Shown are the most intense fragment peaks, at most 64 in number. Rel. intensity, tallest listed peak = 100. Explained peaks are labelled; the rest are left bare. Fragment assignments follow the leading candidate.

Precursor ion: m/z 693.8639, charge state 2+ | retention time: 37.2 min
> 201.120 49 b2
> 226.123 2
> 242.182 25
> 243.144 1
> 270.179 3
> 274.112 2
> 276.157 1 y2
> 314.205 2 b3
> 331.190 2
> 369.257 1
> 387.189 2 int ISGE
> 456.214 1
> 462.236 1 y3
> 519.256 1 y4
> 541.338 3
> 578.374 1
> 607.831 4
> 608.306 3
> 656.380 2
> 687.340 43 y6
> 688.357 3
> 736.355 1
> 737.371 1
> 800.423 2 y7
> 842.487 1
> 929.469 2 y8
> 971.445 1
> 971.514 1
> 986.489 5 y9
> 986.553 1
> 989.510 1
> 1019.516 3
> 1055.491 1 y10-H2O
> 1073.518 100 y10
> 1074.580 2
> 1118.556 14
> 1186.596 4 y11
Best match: SIISGELPAGWEK (prob. 99%)
Molecular formula: C63H99N15O20; Backbone bonds with an ion: 9 of 12; Taxon: Corchorus olitorius; Neutral mass: 1385.713 Da

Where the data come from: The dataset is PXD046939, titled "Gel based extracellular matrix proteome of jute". The sample is from Corchorus olitorius. The protease here was trypsin. Instrument used: TripleTOF 6600.